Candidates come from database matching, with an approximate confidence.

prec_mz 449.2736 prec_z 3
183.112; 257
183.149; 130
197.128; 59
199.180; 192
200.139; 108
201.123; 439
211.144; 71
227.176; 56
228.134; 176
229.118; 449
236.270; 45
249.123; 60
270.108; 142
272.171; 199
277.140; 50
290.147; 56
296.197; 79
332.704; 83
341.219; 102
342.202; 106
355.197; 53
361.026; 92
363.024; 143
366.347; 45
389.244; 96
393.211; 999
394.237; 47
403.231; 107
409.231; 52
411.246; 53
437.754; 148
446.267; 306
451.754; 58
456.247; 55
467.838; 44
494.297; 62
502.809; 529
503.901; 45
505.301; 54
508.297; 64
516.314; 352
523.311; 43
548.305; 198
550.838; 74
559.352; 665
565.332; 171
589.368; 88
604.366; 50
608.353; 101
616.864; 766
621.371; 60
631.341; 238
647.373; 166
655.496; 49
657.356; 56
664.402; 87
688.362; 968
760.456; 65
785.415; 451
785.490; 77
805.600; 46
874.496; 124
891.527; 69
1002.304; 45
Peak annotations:
- y2, 272.171
- y4, 565.332
- y5, 664.402
- y5(2+), 332.704
- y6(2+), 389.244
- y7, 891.527
- y7(2+), 446.267
- y8(2+), 502.809
- y9(2+), 559.352
- y10(2+), 616.864
- b2, 229.118
- b3, 342.202
- y3-NH3, 411.246
- y4-NH3, 548.305
- y5-NH3, 647.373
- y6-NH3, 760.456
- y7-NH3, 874.496
- y7-NH3(2+), 437.754
- y8-NH3(2+), 494.297
- y9-NH3(2+), 550.838
- y10-NH3(2+), 608.353
- a2, 201.123
- int. LL-CO, 199.180
- int. LN-CO, 200.139
- int. LL, 227.176
- int. LN, 228.134
- int. LLN, 341.219
- int. DLLN, 456.247
Suggested sequence: LDLLNIVHRPR (99%)
Formula: C60H104N20O15 | Theoretical neutral mass: 1344.7990 Da | Error: -0.0 ppm | Matched intensity: 52% | Cleavages seen: 8 of 10 | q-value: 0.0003 | Taxon: Chlorobaculum tepidum

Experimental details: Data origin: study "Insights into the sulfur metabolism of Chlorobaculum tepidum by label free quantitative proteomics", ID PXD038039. Sample origin: Chlorobaculum tepidum TLS. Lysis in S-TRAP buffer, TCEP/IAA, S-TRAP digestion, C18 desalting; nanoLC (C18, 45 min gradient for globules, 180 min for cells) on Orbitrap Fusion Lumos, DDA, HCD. Recorded for this sample: material: whole cell lysate; time: 20 hours post incubation. Proteins were proteolysed with trypsin. Fragmentation type: HCD.